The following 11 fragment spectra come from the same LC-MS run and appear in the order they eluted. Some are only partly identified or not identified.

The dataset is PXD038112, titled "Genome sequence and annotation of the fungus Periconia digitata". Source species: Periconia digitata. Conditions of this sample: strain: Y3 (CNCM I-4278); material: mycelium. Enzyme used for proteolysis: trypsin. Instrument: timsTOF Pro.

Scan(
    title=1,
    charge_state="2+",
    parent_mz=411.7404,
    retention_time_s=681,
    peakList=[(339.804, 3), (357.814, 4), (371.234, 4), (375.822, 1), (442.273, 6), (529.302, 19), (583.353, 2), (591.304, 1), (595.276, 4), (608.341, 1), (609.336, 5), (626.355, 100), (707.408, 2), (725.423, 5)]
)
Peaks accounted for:
y_6 626.36
y_5 529.30
y_4 442.27
y_7 725.42
y_6-NH3 609.34
y_3 371.23
y_7-H2O 707.41
y_6-H2O 608.34
Peptide candidates:
1) PVPSAPVR - 99%
Modifications: none; Cleavages seen: 5 of 7; Source protein: SH3 domain-containing protein (PDIGIT_LOCUS10601, A0A9W4XMK3); Species: Periconia digitata

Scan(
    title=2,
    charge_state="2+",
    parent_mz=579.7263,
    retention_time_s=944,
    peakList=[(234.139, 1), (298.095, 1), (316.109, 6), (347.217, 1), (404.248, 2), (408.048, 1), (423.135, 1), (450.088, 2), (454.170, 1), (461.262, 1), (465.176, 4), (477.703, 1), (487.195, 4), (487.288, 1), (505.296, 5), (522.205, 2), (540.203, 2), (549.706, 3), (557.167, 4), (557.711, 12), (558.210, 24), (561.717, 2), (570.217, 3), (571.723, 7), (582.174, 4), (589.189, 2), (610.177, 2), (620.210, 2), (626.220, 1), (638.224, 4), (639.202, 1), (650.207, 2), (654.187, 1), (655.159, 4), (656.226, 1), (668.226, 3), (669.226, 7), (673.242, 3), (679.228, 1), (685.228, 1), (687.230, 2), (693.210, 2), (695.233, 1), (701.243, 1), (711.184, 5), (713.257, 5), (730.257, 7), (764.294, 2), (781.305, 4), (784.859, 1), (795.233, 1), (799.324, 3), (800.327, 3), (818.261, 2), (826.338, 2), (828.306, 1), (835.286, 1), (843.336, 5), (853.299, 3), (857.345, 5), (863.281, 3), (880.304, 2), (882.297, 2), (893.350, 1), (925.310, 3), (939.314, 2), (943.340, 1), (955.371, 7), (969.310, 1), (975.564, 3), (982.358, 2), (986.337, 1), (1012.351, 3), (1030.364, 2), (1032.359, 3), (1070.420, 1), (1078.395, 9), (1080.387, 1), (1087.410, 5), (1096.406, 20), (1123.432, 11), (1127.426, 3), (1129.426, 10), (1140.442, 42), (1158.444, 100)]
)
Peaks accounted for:
parent 1158.44
y_9-NH3 955.37
y_7 730.26
b_3 316.11
y_5 505.30
y_10 1087.41
y_8 843.34
y_6 673.24
b_9 925.31
b_10 1012.35
y_4 404.25
y_5-H2O 487.29
Peptide candidates:
1) ADELGDTGLSK + an iron(III) ion in place of three protons (+52.911 Da) (site open) - 40%

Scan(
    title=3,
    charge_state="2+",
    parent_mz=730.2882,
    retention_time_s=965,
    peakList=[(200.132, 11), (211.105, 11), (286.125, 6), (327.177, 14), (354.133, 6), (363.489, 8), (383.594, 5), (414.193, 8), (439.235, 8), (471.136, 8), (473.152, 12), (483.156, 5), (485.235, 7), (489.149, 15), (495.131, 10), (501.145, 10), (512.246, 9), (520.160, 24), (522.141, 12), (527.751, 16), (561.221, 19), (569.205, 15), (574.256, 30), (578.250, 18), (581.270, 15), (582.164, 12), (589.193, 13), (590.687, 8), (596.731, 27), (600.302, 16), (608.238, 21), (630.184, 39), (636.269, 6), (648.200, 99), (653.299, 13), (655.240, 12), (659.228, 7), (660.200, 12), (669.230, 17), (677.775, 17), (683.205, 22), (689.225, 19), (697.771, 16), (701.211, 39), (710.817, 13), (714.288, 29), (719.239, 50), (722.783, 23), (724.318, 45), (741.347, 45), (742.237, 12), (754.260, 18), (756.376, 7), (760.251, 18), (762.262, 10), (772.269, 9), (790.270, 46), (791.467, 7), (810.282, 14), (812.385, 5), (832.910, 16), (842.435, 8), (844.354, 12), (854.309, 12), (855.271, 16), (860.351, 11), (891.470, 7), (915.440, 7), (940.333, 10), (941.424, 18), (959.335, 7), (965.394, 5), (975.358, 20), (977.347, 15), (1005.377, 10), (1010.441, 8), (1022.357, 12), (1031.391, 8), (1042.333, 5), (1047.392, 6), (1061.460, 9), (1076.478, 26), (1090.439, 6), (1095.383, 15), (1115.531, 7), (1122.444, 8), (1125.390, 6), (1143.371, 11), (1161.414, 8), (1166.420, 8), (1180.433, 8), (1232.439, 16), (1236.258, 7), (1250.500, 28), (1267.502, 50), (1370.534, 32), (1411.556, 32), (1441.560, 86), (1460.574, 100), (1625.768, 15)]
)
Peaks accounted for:
y_7 648.20
b_14 1267.50
y_8 719.24
y_9 790.27
b_8-NH3 724.32
b_8 741.35
y_7-H2O 630.18
b_14-NH3 1250.50
y_11 975.36
y_14 1232.44
b_6-H2O 581.27
b_7-NH3 653.30
b_2-NH3 211.11
y_9-H2O 772.27
b_12-NH3 1122.44
b_4 414.19
y_13 1161.41
b_5 485.24
b_10 965.39
b_9 812.39
Peptide candidates:
1) NLADANAAAESSAGSS with an aluminium ion in place of three protons (+23.958 Da) (unlocalised) - 90%
Source protein: Mitochondrial ATP synthase epsilon chain domain-containing protein (PDIGIT_LOCUS4017, A0A9W4U750); Species: Periconia digitata

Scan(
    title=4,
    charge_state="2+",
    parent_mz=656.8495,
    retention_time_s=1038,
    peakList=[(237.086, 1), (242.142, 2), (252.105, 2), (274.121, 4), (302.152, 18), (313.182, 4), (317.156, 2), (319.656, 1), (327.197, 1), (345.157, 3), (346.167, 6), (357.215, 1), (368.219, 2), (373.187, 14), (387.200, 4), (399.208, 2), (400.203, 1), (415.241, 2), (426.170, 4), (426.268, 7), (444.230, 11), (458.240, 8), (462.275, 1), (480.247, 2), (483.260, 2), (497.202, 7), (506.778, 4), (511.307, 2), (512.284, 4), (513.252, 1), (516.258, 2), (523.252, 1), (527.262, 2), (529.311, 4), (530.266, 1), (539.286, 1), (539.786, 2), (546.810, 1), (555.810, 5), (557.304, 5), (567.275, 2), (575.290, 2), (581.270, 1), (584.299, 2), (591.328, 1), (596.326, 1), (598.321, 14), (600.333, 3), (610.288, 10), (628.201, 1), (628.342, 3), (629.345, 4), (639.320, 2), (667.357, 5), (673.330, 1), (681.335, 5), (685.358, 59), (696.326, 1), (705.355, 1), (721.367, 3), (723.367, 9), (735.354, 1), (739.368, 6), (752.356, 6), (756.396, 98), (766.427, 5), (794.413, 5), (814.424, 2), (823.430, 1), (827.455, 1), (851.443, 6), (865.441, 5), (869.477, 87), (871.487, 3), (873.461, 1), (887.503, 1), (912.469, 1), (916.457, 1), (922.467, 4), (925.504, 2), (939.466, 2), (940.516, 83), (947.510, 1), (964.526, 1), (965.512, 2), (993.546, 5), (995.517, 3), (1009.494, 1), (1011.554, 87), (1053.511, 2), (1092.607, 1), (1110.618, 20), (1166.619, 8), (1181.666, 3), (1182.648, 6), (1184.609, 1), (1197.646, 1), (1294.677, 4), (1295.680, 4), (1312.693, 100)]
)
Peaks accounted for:
parent 1312.69
y_7 756.40
y_10 1011.55
y_8 869.48
y_9 940.52
y_6 685.36
y_11 1110.62
b_3 302.15
b_4 373.19
y_5 598.32
b_5 444.23
b_12 1166.62
y_7-NH3 739.37
y_11++ 555.81
y_10-H2O 993.55
b_6 557.30
y_6-H2O 667.36
a_6 529.31
internal-SSHN 426.17
b_7 628.34
y_12 1181.67
b_11 1053.51
y_4 511.31
b_11++ 527.26
b_10 939.47
b_12-NH3++ 575.29
y_11-H2O 1092.61
y_12++ 591.33
y_3-NH3 357.22
y_11-H2O++ 546.81
Peptide candidates:
1) MAVAALASSHNLK - 99%
Modifications: none; Cleavages seen: 12 of 12; Source protein: Plasma membrane ATPase (PDIGIT_LOCUS4221, A0A9W4U9B9); Species: Periconia digitata

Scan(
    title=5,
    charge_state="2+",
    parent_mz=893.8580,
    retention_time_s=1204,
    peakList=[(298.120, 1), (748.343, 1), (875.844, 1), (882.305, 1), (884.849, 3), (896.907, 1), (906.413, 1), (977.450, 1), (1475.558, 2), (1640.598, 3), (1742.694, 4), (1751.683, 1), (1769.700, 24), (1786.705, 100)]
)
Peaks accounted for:
parent 1786.71
parent-H2O++ 884.85
b_15 1640.60
b_2-NH3 298.12
y_9 906.41
y_10 977.45
y_7 748.34
Peptide candidates:
1) WQEVVDAGTSQADAEK with an iron(III) ion in place of three protons (+52.911 Da); the site is not settled - 40%

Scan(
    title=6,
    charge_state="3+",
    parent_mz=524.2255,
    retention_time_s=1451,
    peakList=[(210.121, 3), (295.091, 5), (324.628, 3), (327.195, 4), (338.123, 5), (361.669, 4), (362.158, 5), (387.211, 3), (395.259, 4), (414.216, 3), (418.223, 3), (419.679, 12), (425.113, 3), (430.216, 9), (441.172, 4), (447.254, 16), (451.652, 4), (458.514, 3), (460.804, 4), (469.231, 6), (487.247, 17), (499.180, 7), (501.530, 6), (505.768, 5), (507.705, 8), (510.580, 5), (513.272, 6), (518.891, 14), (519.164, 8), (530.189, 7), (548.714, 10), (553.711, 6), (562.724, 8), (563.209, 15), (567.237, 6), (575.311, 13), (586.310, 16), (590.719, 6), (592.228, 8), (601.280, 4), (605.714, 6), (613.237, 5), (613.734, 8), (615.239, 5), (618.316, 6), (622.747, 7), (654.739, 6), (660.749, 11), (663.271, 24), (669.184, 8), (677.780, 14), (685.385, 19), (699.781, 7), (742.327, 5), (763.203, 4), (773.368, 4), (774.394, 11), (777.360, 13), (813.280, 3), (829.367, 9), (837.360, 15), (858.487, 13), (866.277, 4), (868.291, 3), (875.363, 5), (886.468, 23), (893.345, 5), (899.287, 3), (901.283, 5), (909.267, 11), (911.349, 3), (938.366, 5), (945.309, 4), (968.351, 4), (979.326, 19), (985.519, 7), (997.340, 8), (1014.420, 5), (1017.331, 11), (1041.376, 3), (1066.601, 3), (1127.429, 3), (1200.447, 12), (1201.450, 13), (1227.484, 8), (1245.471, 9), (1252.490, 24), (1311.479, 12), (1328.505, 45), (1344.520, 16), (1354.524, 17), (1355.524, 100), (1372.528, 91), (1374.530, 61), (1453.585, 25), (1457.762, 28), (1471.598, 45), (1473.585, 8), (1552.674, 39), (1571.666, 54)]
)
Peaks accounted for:
y_11 1372.53
y_12 1471.60
y_12-H2O 1453.59
b_10 1252.49
b_8-NH3 979.33
y_11-H2O 1354.52
y_4 447.25
y_5 575.31
y_7 777.36
y_10-H2O++ 613.73
y_10++ 622.75
b_4 513.27
y_8 945.31
y_9-NH3 1041.38
Peptide candidates:
1) VVQWLDDSQQATK with an iron(III) ion in place of three protons (+52.911 Da) (unlocalised) - 90%
Source protein: Heat shock protein 70 (PDIGIT_LOCUS3499, A0A9W4XRU6); Species: Periconia digitata

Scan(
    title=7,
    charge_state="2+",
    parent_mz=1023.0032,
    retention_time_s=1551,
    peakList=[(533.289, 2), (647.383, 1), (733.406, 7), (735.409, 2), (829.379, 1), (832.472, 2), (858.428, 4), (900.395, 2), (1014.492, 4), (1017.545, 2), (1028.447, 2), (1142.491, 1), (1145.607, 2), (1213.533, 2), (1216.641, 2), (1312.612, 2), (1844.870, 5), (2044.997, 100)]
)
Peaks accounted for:
parent 2045.00
y_7 733.41
y_18 1844.87
parent-NH3++ 1014.49
y_17++ 858.43
y_8 832.47
y_10 1017.55
y_11 1145.61
b_10 1028.45
b_13 1312.61
y_12 1216.64
b_9 900.40
b_12 1213.53
y_5 533.29
b_8 829.38
b_11 1142.49
Peptide candidates:
1) SIEQGQDAAQNAVSLSVAEK - 90%
Modifications: none; Cleavages seen: 9 of 19; Source protein: Band 7 domain-containing protein (PDIGIT_LOCUS1029, A0A9W4XDM8); Species: Periconia digitata

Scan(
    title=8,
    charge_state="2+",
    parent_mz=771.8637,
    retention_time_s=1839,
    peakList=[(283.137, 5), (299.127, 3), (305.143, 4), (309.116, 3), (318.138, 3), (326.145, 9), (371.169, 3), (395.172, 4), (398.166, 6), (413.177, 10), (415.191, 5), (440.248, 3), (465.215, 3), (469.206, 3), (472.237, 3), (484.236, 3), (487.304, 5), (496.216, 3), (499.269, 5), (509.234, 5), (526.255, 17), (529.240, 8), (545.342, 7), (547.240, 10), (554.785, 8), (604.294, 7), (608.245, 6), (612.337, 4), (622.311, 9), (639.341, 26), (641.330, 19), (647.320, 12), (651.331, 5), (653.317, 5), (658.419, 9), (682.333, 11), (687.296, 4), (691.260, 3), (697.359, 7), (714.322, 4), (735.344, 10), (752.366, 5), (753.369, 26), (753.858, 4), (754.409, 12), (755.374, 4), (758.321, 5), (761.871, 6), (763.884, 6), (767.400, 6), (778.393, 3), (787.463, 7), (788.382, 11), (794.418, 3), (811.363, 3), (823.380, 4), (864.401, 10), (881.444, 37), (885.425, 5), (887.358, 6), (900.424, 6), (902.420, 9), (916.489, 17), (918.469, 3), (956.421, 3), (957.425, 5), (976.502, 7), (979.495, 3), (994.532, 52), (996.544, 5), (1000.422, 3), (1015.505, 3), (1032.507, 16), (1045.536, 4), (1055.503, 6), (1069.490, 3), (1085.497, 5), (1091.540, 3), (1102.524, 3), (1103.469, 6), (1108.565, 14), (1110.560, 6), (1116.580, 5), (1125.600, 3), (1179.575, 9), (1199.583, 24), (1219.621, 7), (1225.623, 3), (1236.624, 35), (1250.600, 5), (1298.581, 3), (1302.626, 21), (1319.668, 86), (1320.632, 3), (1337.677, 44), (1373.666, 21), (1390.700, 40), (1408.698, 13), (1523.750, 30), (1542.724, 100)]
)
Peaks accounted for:
y_7-NH3 753.37
y_11 1199.58
b_10 900.42
y_10-NH3 1085.50
y_7-H2O 752.37
y_10 1102.52
b_13 1298.58
b_9-H2O 811.36
b_11-NH3 1069.49
Peptide candidates:
1) IGGDPANFGAWPDPK as its M+1 isotope - 35%

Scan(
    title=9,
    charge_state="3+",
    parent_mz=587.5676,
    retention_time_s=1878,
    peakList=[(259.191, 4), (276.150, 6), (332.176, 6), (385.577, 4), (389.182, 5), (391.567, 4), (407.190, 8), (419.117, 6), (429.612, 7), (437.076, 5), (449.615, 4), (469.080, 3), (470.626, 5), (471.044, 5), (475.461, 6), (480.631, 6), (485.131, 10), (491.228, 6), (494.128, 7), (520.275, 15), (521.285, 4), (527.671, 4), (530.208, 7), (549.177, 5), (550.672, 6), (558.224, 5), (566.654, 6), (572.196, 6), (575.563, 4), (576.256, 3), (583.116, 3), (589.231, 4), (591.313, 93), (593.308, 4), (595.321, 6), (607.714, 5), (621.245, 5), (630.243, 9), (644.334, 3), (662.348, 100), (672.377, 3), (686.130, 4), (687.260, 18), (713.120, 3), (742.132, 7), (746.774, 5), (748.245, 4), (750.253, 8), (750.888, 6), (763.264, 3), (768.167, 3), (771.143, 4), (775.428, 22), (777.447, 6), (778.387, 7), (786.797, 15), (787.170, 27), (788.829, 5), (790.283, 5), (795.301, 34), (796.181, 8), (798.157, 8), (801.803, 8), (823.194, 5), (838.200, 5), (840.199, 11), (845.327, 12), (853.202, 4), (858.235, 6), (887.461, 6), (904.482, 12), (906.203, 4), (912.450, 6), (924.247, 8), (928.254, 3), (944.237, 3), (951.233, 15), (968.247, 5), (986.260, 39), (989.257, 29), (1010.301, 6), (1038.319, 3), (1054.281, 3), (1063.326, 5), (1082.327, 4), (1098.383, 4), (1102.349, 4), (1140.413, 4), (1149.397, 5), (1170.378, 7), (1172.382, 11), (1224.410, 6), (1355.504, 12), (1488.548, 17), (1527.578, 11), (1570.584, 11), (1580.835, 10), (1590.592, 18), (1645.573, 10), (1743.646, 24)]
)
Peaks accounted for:
y_6 662.35
y_5 591.31
b_9 986.26
y_7 775.43
y_4 520.28
y_8 904.48
y_15++ 845.33
y_14-H2O 1570.58
b_8-NH3 840.20
y_3 407.19
b_11 1170.38
y_2 276.15
y_8-NH3 887.46
b_12-NH3 1224.41
b_9-H2O 968.25
y_3-H2O 389.18
b_10-NH3 1082.33
y_6-H2O 644.33
b_7-H2O 768.17
Peptide candidates:
1) ATTDNDDAELAALMEK, carrying an iron(III) ion in place of three protons (+52.911 Da) at an undetermined site - 90%
Source protein: Eukaryotic translation initiation factor 2 subunit alpha (PDIGIT_LOCUS4385, A0A9W4XSN6); Species: Periconia digitata

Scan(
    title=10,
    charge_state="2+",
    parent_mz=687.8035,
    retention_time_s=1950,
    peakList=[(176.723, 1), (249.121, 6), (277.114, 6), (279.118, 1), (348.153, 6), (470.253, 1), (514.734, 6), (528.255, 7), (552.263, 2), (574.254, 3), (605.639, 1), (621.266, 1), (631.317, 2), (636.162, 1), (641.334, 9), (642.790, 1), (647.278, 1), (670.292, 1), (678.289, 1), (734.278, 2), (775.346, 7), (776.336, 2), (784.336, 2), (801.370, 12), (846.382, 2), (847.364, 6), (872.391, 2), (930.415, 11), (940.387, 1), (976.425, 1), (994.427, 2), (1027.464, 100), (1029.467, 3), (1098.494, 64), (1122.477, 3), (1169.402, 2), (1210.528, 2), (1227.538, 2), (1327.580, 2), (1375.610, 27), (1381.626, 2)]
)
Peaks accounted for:
y_8 1027.46
y_9 1098.49
y_6 801.37
y_7 930.42
y_5 641.33
y_4 528.26
b_7 847.36
b_2 277.11
a_2 249.12
b_3 348.15
b_5 574.25
b_9 1122.48
y_10 1227.54
y_10-NH3 1210.53
y_6-NH3 784.34
b_8 994.43
b_6 734.28
b_8-H2O 976.43
internal-PEC(cam)LF 647.28
Peptide candidates:
1) FEAPEC(cam)LFQPH - 99%
Modifications: carbamidomethylation on C6; Cleavages seen: 9 of 10; Source protein: Actin-related protein 2 (PDIGIT_LOCUS5439, A0A9W4UA15); Species: Periconia digitata

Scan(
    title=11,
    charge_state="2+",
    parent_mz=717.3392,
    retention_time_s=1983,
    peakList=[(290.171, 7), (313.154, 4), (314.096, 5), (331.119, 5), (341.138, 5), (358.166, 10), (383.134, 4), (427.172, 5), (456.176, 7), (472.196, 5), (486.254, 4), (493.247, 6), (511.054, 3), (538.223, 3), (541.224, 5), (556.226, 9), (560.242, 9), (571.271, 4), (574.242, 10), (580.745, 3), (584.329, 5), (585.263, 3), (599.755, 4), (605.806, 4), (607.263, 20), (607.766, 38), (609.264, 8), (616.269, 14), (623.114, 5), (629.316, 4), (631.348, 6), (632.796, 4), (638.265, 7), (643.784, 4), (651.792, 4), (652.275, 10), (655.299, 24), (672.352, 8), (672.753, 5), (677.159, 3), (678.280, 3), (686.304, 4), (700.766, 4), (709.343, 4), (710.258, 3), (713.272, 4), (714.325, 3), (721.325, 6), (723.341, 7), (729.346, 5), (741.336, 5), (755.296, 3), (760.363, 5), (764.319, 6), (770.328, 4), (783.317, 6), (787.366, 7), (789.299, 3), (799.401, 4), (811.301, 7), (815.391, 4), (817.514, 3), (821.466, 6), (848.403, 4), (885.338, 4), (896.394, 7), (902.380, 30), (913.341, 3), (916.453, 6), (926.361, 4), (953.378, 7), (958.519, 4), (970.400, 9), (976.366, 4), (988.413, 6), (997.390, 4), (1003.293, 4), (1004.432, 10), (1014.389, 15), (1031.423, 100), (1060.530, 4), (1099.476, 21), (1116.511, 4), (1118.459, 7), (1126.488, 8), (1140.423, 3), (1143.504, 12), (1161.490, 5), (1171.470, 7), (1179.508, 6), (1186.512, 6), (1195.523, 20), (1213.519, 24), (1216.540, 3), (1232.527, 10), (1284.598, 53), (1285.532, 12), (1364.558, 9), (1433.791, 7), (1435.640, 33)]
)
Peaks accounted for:
b_10 1031.42
b_9 902.38
b_7-H2O 655.30
b_12-H2O 1213.52
b_10-NH3 1014.39
b_13-NH3 1285.53
b_4 358.17
b_6 574.24
b_6-H2O 556.23
b_11-H2O 1126.49
b_5-NH3 456.18
y_3 290.17
b_8 787.37
b_4-NH3 341.14
b_9-NH3 885.34
y_6-H2O 629.32
b_8-NH3 770.33
Peptide candidates:
1) TAANDTVNDELSAL - 90%
Modifications: none; Cleavages seen: 6 of 13; Source protein: Uncharacterized protein (PDIGIT_LOCUS4824, A0A9W4XNP3); Species: Periconia digitata